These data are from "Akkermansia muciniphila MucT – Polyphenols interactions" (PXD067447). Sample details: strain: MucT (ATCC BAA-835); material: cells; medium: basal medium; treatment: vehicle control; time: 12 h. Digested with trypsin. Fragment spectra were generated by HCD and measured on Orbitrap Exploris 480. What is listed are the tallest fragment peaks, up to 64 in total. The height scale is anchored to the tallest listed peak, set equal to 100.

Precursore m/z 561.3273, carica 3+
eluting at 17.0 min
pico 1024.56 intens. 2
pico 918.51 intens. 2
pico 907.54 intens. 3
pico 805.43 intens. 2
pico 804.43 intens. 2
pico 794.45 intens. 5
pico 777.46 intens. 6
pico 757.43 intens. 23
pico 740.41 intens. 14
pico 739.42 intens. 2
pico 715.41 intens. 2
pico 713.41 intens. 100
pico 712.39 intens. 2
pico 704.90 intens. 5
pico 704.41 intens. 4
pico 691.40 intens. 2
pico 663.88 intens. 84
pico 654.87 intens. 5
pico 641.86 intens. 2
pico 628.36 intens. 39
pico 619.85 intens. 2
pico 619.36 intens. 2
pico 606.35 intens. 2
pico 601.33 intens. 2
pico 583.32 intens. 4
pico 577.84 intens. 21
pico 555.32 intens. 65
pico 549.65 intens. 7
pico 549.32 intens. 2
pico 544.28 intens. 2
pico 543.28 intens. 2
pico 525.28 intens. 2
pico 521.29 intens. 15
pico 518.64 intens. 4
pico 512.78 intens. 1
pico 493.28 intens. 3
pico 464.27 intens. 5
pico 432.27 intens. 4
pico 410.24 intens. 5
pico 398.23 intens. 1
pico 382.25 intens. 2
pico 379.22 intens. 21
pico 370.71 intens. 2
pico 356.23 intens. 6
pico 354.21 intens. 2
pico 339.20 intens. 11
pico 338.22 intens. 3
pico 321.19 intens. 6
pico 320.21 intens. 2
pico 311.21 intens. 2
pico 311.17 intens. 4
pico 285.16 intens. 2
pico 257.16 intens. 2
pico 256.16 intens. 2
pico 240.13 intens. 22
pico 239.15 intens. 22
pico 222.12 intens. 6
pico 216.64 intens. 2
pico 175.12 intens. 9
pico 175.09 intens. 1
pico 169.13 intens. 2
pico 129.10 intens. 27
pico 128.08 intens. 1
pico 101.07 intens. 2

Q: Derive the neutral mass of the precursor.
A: With 1.00728 as the proton mass, (m/z − 1.00728) × 3 = 1680.960 Da.

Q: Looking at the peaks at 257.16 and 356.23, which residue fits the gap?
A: The gap equals 99.07 and corresponds to valine (V), which has a residue mass of 99.07.

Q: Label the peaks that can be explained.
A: {"y1+ +R": 175.12, "y3+ +TR": 432.27, "y3++": 216.64, "y6+ +PVE": 757.43, "y6++": 379.22, "y8++ +GI": 464.27, "y9++ +N": 521.29, "y10++ +L": 577.84, "y11++ +T": 628.36, "y12++ +A": 663.88, "y13++ +V": 713.41, "y14++ +K": 777.46, "y14+++": 518.64, "b2+ +QK": 257.16, "b3+ +V": 356.23, "y6-H2O+": 739.42, "y6-NH3+": 740.41, "y6-NH3++": 370.71, "y9-NH3+": 1024.56, "y9-NH3++": 512.78, "y11-H2O++": 619.36, "y11-NH3++": 619.85, "y12-H2O++": 654.87, "y13-H2O++": 704.41, "y13-NH3++": 704.90, "b2-H2O+": 239.15, "b2-NH3+": 240.13, "b3-H2O+": 338.22, "b3-NH3+": 339.20, "b4-NH3+": 410.24, "b8-H2O+": 794.45, "b9-H2O+": 907.54, "a1+": 101.07, "parent-H2O+++": 555.32, "internal LNG": 285.16, "internal PVETR": 583.32}

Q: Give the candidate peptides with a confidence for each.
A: QKVATLNGIPVETRR 99%